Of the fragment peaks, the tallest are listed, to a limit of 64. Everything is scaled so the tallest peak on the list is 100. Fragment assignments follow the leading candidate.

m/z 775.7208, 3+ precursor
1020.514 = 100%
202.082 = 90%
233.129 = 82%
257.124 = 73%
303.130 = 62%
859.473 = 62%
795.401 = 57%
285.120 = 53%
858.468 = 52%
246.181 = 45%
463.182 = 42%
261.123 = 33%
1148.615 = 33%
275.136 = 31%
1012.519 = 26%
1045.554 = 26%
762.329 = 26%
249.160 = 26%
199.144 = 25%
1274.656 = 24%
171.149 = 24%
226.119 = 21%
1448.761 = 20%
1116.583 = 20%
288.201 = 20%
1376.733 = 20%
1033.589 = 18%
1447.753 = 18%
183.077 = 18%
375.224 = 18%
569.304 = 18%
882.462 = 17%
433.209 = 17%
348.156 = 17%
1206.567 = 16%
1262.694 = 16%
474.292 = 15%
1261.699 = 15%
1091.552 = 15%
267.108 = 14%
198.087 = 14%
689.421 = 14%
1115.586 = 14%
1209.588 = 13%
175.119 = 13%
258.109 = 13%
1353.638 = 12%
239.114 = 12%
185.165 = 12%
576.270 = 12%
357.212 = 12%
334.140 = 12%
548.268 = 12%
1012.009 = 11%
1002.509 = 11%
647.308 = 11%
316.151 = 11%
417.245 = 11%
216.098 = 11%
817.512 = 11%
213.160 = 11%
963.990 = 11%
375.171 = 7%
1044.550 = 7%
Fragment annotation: 198.087 -> int GGT-H2O | 202.082 -> b3 | 216.098 -> int GGT | 246.181 -> y2 | 275.136 -> a4 | 285.120 -> b4-H2O | 303.130 -> b4 | 316.151 -> int SDL | 348.156 -> int PYS | 357.212 -> y3-H2O | 375.224 -> y3 | 463.182 -> int PYSD | 474.292 -> y4 | 576.270 -> int PYSDL | 647.308 -> int PYSDLA | 689.421 -> y6 | 817.512 -> y7 | 1012.009 -> y18^2 | 1012.519 -> y18^2+i | 1033.589 -> y9 | 1148.615 -> y10 | 1261.699 -> y11 | 1262.694 -> y11+i | 1376.733 -> y12 | 1447.753 -> y13 | 1448.761 -> y13+i
Likeliest peptide: SGGTPYSDLADIDTDKSKVEVK
How sure: near certain
PTMs: none
Observed mass: 2324.141 Da

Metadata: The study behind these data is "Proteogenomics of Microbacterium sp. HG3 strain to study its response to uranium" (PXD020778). Sampled organism(s): Microbacterium sp. The sample: strain: HG3. The proteins were cleaved with trypsin. The mass spectrometer used for acquisition was Q Exactive HF.